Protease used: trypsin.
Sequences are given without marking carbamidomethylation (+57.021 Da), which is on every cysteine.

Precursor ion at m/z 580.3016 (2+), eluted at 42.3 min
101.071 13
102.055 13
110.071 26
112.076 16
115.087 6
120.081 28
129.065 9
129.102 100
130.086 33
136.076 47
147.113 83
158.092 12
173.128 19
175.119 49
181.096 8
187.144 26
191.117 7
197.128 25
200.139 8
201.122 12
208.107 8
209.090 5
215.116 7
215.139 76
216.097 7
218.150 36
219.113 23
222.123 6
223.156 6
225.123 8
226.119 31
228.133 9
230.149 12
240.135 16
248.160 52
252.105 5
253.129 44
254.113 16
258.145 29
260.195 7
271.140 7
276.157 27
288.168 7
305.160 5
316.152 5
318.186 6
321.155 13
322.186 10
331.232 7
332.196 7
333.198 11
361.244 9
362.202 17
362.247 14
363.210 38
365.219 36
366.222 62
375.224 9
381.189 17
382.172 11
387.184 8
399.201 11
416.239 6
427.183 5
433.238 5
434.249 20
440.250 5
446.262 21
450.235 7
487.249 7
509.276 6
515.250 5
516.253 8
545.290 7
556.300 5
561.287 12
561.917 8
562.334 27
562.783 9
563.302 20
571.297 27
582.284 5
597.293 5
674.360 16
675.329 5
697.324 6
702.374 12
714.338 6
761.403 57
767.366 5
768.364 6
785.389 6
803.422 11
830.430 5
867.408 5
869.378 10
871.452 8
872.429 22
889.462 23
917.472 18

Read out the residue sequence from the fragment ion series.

Since the precursor at m/z 580.3016 has charge 2+, its neutral mass is 1158.589 Da.

From the C-terminus, the y series, with water plus one proton (19.018) as its origin:
y1 147.113: +128.095 = K
y2 276.157: +129.044 = E
y3 375.224: +99.067 = V
y4 446.262: +71.038 = A
y5 561.287: +115.025 = D
y7 761.403: +200.116 = possibly L/I + S, or T + V (order not shown)
y8 889.462: +128.059 = Q
Final y -> MH+: 270.13 = possibly N + R (order not shown)

b ladder (N-terminus first), start = proton (1.007):
b2 271.140: +270.133 = possibly N + R (order not shown)
b3 399.201: +128.061 = Q
b ion 714.338: +315.137 = possibly E + W (order not shown)
b ion 785.389: +71.051 = A
The whole peptide (MH+ - H2O) lies 356.20 above the last b ion, matching residues left unassigned

Result: {270.133}Q{200.116}DAVEK, incomplete where a mass is shown.

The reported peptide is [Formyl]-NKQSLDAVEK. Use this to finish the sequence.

270.133 = [Formyl]-NK (calculated 270.133)
200.116 = SL (calculated 200.116)
Total: 1158.588 Da calculated, 1158.589 Da from the precursor.

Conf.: 0.90
Assigned peaks:
101.071  Q immonium
102.055  E immonium
129.102  y1-H2O+
130.086  y1-NH3+
147.113  y1+
253.129  b2-H2O+
254.113  b2-NH3+
258.145  y2-H2O+
271.140  b2+
276.157  y2+
316.152  int. SLD
375.224  y3+
381.189  b3-H2O+
382.172  b3-NH3+
387.184  int. SLDA
399.201  b3+
446.262  y4+
509.276  y9++
561.287  y5+
571.297  precursor-H2O++
582.284  b5-NH3+
697.324  b6-NH3+
714.338  b6+
761.403  y7+
767.366  b7-H2O+
785.389  b7+
867.408  b8-NH3+
871.452  y8-H2O+
872.429  y8-NH3+
889.462  y8+